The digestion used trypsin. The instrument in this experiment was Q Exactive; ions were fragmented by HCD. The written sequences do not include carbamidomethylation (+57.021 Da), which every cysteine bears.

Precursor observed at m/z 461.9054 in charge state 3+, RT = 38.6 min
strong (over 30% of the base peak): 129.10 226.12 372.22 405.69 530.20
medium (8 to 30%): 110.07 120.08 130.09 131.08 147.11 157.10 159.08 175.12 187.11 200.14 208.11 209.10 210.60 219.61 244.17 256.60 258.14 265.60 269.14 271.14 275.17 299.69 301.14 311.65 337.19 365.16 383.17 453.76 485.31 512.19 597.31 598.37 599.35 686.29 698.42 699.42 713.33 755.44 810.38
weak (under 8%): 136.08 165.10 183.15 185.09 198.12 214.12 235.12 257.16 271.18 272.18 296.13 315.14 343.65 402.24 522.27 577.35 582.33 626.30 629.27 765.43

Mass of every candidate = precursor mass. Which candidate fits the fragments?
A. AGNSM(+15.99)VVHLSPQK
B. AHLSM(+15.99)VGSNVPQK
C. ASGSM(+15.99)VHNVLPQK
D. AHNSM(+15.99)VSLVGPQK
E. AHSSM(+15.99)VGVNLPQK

Answer: E, AHSSM(+15.99)VGVNLPQK. Match counts for b and y ions: 3 for A, 4 for B, 8 for C, 4 for D and 16 for E.

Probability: 99%
Assigned peaks: 372.22 [y3]; 530.20 [b5]; 226.12 [int PQ]; 129.10 [y1-H2O]; 599.35 [y5]; 147.11 [y1]; 209.10 [b2]; 755.44 [y7]; 265.60 [b5^2]; 365.16 [b4-H2O]; 686.29 [b7]; 130.09 [y1-NH3]; 383.17 [b4]; 275.17 [y2]; 512.19 [b5-H2O]; 271.14 [int GVN]; 110.07 [Imm-H]; 698.42 [y6]; 485.31 [y4]; 258.14 [y2-NH3]; 256.60 [b5-H2O^2]; 157.10 [int VG]; 343.65 [b7^2]; 315.14 [b6^2]; 257.16 [y2-H2O]; 582.33 [y5-NH3]; 198.12 [int PQ-CO]; 296.13 [b3]; 214.12 [int VN]; 629.27 [b6]